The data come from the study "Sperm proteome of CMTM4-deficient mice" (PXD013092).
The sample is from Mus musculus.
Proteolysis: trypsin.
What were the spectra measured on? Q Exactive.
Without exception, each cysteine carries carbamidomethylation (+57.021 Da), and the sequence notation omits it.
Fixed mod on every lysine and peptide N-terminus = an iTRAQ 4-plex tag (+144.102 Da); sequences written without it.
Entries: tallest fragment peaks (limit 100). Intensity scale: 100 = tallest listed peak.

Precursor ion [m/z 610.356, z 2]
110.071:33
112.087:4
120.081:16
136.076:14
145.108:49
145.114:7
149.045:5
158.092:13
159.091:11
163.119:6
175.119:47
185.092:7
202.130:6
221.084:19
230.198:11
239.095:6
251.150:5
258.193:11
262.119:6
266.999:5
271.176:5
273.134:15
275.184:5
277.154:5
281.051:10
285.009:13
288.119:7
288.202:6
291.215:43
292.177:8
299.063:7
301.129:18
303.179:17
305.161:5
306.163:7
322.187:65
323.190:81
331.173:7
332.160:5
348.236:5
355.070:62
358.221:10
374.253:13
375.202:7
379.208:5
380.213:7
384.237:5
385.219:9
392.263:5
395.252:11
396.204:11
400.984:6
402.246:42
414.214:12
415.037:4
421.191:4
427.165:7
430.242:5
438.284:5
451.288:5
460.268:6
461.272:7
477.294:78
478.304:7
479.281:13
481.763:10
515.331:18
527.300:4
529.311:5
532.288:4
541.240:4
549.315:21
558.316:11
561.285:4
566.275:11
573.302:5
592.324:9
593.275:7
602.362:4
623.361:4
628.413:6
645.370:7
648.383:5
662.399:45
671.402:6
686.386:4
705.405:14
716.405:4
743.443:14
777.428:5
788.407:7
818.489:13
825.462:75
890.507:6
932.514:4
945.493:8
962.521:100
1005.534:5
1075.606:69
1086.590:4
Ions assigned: 175.119 is y1+, 288.202 is y2+, 402.246 is y3+, 549.315 is y4+, 662.399 is y5+, 825.462 is y6+, 962.521 is y7+, 481.763 is y7++, 258.193 is b1+, 395.252 is b2+, 558.316 is b3+, 671.402 is b4+, 932.514 is b6+, 158.092 is y1-NH3+, 271.176 is y2-NH3+, 384.237 is y3-H2O+, 385.219 is y3-NH3+, 532.288 is y4-NH3+, 645.370 is y5-NH3+, 323.190 is y5-NH3++, 945.493 is y7-NH3+, 230.198 is a1+, 375.202 is internal LFN, 414.214 is internal HYL, 561.285 is internal HYLF, 110.071 is imm. H, 112.087 is imm. R-NH3, 120.081 is imm. F, 136.076 is imm. Y, 145.108 is whole tag
Leading candidate: IHYLFNLR
Confidence: confident
Modifications: only the fixed ones; Formula: C56[13C]3H90N15[15N]O12; Intensity explained: 45%; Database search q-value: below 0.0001; Taxon: Mus musculus; Order taken from the database: none